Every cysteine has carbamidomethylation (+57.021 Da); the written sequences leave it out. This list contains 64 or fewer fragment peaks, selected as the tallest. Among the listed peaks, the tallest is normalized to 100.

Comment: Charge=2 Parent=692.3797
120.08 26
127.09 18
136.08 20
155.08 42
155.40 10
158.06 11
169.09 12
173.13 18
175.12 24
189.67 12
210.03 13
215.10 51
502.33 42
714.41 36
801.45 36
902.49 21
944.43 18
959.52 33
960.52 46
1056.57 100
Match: VDLPGTSPDLITR
Reliability: 99%
Elemental formula: C60H102N16O21 | Monoisotopic mass: 1382.7405 Da | Error: +3.1 ppm | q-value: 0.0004 | Source protein: ATP-dependent zinc metalloprotease FtsH (ftsH, Q31PP7) | Protein positions: 88-100 | Precursor neutral mass: 1382.745 Da
Peak annotations: {"127.09": "int(PG-CO)", "155.08": "int(PG)", "175.12": "y1", "215.10": "b2", "502.33": "y4", "714.41": "y6", "902.49": "y8", "959.52": "y9", "1056.57": "y10"}

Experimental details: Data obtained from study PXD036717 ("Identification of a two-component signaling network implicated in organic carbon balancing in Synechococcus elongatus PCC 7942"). Taxonomy: Synechococcus elongatus PCC 7942 = FACHB-805. The proteins had been digested by trypsin. Data were collected on Q Exactive. Peaks come from MaxQuant's processed lists, in which most multiply charged fragments are given as 1+.